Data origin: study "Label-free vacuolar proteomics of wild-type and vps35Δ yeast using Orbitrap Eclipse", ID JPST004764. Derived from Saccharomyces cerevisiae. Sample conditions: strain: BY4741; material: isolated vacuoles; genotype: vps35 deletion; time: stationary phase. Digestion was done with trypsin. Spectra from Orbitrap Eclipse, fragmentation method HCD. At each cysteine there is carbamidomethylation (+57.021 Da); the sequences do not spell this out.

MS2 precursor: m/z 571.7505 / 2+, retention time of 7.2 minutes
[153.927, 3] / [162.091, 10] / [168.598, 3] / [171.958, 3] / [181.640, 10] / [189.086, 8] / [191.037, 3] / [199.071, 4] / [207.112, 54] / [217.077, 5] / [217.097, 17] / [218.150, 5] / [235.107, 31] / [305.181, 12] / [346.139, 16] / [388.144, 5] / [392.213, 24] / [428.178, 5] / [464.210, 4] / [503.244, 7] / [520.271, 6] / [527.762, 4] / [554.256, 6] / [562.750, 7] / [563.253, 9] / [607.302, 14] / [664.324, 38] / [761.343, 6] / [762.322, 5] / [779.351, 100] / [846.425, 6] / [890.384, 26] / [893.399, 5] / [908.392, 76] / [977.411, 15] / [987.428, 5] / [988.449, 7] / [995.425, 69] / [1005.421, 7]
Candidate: FSEN[Deamidated]GSQSSAK
Confidence in the match: near certain
Formula: C46H71N13O21
Theoretical neutral mass: 1141.4887 Da
Intensity explained: 84%
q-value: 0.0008
Fragment annotation:
- 218.150: y2
- 305.181: y3
- 392.213: y4
- 520.271: y5
- 607.302: y6
- 664.324: y7
- 779.351: y8
- 908.392: y9
- 995.425: y10
- 235.107: b2
- 503.244: y5-NH3
- 761.343: y8-H2O
- 762.322: y8-NH3
- 890.384: y9-H2O
- 977.411: y10-H2O
- 217.097: b2-H2O
- 346.139: b3-H2O
- 207.112: a2
- 562.750: parent-H2O++
- 388.144: internal-N[Deamidated]GSQ
- 563.253: parent-H2O++ 13C